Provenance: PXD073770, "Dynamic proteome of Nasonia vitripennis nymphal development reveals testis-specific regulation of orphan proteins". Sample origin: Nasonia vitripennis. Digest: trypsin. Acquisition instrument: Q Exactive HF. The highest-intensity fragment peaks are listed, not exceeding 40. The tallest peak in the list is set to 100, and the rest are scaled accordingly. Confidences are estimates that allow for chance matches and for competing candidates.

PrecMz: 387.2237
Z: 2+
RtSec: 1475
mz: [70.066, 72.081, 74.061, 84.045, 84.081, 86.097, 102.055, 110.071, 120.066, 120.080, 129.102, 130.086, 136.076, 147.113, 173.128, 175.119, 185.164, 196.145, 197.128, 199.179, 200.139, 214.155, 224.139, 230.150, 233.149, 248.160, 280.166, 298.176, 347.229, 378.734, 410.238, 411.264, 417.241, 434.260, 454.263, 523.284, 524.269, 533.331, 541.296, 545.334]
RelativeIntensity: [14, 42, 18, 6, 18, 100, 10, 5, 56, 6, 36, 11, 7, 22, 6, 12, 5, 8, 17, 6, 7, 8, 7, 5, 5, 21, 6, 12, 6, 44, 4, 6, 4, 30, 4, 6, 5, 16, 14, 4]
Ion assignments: 70.066 (imm. P) | 72.081 (imm. V) | 74.061 (imm. T) | 84.081 (imm. K-NH3) | 86.097 (imm. L/I) | 102.055 (y1-H2O) | 120.066 (y1) | 233.149 (y2) | 280.166 (PTV-H2O internal) | 298.176 (PTV internal) | 523.284 (b5-H2O) | 524.269 (b5-NH3) | 541.296 (b5)
Best match: DKPTVIT
Assignment confidence: 75%
Next best: none
Measured neutral mass: 772.433 Da